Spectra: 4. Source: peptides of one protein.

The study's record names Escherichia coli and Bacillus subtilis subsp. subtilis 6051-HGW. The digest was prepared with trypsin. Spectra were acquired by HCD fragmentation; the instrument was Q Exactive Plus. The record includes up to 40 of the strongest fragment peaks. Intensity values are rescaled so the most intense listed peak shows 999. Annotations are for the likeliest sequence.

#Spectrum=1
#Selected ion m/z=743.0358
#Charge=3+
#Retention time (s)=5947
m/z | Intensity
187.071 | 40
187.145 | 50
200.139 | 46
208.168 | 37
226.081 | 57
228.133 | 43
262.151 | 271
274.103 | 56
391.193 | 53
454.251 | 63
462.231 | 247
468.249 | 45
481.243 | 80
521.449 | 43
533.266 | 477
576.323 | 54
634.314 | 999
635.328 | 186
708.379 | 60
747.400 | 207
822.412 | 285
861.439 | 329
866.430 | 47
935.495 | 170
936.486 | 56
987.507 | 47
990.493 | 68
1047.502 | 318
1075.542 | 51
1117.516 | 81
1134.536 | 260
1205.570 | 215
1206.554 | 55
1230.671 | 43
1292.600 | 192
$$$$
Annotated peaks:
mz,ion
262.151,y2 +SR
391.193,y3 +E
462.231,y4 +A
533.266,y5 +A
634.314,y6 +T
747.400,y7 +L
861.439,y8 +N
990.493,y9 +E
1047.502,y10 +G
1134.536,y11 +S
1205.570,y12 +A
1292.600,y13 +S
481.243,b4
822.412,b7 +INN
935.495,b8 +L
468.249,b8^2
1117.516,y11-NH3
1075.542,b10-H2O
187.071,internal GE
200.139,internal IN-CO
228.133,internal IN
274.103,internal SGE
Proposed sequence: LEHTINNLSASGENLTAAESR (confident, 99%)

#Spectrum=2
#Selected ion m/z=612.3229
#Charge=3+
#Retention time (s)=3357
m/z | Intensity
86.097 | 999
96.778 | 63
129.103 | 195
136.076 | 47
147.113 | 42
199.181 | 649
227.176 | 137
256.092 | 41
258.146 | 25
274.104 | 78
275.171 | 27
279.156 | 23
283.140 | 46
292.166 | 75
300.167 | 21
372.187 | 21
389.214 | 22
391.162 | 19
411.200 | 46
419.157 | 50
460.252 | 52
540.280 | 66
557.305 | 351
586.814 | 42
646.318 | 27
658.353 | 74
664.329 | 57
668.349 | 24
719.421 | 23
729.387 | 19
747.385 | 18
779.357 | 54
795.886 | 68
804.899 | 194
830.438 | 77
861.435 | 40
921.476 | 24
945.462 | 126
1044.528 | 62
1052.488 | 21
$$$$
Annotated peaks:
mz,ion
147.113,y1 +K
275.171,y2 +Q
389.214,y3 +N
460.252,y4 +A
557.305,y5 +P
279.156,y5^2
658.353,y6 +T
729.387,y7 +A
830.438,y8 +T
945.462,y9 +D
1044.528,y10 +V
586.814,y11^2 +K
668.349,y12^2 +Y
747.385,y14^2 +GT
804.899,y15^2 +D
861.435,y16^2 +L
227.176,b2 +LL
129.103,y1-H2O
258.146,y2-NH3
372.187,y3-NH3
540.280,y5-NH3
795.886,y15-H2O^2
199.181,a2
256.092,internal DGT-H2O
274.104,internal DGT
283.140,internal PAN
292.166,internal YK
411.200,internal PANQ
86.097,Imm-L/I
136.076,Imm-Y
Proposed sequence: LLDGTYKVDTATPANQK (confident, 99%)

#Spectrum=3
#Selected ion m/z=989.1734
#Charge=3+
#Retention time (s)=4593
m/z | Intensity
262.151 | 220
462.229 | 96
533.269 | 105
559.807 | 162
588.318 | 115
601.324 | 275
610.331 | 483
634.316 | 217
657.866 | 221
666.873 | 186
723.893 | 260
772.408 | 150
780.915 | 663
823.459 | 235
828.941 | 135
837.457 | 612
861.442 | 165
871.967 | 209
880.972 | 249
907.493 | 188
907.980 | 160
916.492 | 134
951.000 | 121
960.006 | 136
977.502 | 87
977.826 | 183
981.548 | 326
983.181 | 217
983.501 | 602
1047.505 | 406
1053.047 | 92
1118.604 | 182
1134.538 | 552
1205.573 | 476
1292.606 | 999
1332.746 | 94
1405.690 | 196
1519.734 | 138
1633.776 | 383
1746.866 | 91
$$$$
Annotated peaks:
mz,ion
262.151,y2 +SR
462.229,y4 +AE
533.269,y5 +A
634.316,y6 +T
861.442,y8 +NL
1047.505,y10 +GE
1134.538,y11 +S
1205.573,y12 +A
1292.606,y13 +S
1405.690,y14 +L
1519.734,y15 +N
1633.776,y16 +N
1746.866,y17 +I
981.548,b9
1118.604,b10 +H
559.807,b10^2
610.331,b11^2 +T
1332.746,b12 +I
666.873,b12^2
723.893,b13^2 +N
780.915,b14^2 +N
837.457,b15^2 +L
880.972,b16^2 +S
916.492,b17^2 +A
960.006,b18^2 +S
1053.047,b20^2 +GE
601.324,b11-H2O^2
657.866,b12-H2O^2
772.408,b14-NH3^2
828.941,b15-NH3^2
871.967,b16-H2O^2
907.493,b17-H2O^2
907.980,b17-NH3^2
951.000,b18-H2O^2
983.501,prec-NH3^3
Proposed sequence: LGAVQNRLEHTINNLSASGENLTAAESR (confident, 99%)

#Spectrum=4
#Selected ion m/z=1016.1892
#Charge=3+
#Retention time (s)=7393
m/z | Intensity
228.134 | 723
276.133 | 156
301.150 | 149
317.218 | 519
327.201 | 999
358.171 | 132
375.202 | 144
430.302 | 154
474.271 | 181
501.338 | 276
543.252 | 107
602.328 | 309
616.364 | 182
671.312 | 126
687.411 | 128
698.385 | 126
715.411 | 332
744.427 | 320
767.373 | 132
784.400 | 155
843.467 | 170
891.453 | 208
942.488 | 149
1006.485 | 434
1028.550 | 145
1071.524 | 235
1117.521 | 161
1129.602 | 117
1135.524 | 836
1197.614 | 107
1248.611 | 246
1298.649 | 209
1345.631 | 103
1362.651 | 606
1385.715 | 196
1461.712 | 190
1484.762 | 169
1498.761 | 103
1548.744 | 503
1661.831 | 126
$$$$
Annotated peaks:
mz,ion
317.218,y3 +GIK
430.302,y4 +L
501.338,y5 +A
616.364,y6 +D
744.427,y8 +GA
891.453,y9 +M[Oxidation]
1006.485,y10 +D
1135.524,y11 +E
1248.611,y12 +I
1362.651,y13 +N
1461.712,y14 +V
1548.744,y15 +S
1661.831,y16 +I
228.134,b2 +NL
327.201,b3 +V
474.271,b4 +F
602.328,b5 +Q
715.411,b6 +I
843.467,b8 +GA
1028.550,b10 +NA
1129.602,b11 +T
1385.715,b13 +QQ
942.488,y10-CH4SO
1071.524,y11-CH4SO
1117.521,y11-H2O
1298.649,y13-CH4SO
1345.631,y13-NH3
1484.762,y15-CH4SO
698.385,b6-NH3
276.133,internal FQ
301.150,internal ATQ
358.171,internal TQQ
375.202,internal VFQ
Proposed sequence: NLVFQIGANATQQISVNIEDM[Oxidation]GADALGIK (confident, 99%)

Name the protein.
Flagellin (hag, P02968, Bacillus subtilis).

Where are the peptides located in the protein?
LLDGTYKVDTATPANQK (137-153), NLVFQIGANATQQISVNIEDMGADALGIK (154-182), LGAVQNRLEHTINNLSASGENLTAAESR (235-262), LEHTINNLSASGENLTAAESR (242-262).

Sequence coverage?
Of the 304 residues in the protein, the peptides cover 74, or 24%.